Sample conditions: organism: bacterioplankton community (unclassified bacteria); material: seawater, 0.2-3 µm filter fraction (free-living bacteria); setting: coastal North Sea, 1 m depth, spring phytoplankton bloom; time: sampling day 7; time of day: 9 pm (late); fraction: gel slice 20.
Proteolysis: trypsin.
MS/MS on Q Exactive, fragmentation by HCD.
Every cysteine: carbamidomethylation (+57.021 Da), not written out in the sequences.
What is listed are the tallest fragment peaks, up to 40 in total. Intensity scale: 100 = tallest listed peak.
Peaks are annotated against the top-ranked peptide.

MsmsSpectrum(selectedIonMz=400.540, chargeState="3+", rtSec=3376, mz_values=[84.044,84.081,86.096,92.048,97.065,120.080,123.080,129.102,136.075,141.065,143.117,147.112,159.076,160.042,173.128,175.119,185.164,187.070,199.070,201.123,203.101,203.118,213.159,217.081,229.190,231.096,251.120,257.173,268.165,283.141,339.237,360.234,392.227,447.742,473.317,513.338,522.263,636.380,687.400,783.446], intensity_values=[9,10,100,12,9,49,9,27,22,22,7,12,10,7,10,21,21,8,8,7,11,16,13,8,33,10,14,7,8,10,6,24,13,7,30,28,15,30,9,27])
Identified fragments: 175.119 (y1 +R); 360.234 (y3 +GK); 473.317 (y4 +L); 636.380 (y5 +Y); 783.446 (y6 +F); 392.227 (y6 2+); 187.070 (b2 +DA); 447.742 (y7-H2O 2+); 159.076 (a2); 203.101 (internal-TE-CO); 231.096 (internal-TE); 84.044 (immonium E-H2O); 84.081 (immonium K-NH3); 86.096 (immonium L/I); 120.080 (immonium F); 136.075 (immonium Y)
Putative peptide: DATEFYLGKR
Estimated probability: 99%
Elemental formula: C54H82N14O17
Monoisotopic mass: 1198.5982 Da
Explained intensity: 54%
Backbone bonds with an ion: 6 of 9
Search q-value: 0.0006
Observed mass: 1198.598 Da